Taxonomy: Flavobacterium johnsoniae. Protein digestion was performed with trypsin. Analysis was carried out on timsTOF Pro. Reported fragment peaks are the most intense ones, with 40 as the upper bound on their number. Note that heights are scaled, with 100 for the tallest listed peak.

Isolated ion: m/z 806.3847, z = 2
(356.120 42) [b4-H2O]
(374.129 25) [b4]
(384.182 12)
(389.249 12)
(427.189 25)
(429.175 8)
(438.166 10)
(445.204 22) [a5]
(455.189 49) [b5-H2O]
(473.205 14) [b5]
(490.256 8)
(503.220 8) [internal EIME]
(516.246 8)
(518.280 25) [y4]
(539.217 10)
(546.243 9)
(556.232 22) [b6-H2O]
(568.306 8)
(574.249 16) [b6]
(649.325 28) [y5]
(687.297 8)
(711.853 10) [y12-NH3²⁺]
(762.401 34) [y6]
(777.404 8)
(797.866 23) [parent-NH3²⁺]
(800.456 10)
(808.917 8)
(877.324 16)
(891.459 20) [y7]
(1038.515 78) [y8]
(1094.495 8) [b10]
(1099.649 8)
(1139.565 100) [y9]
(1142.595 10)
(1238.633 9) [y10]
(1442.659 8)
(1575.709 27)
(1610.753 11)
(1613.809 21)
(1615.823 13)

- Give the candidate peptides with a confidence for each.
  GDNSVTFEIMELEK
Assignment confidence: 99%
Could also be: n/a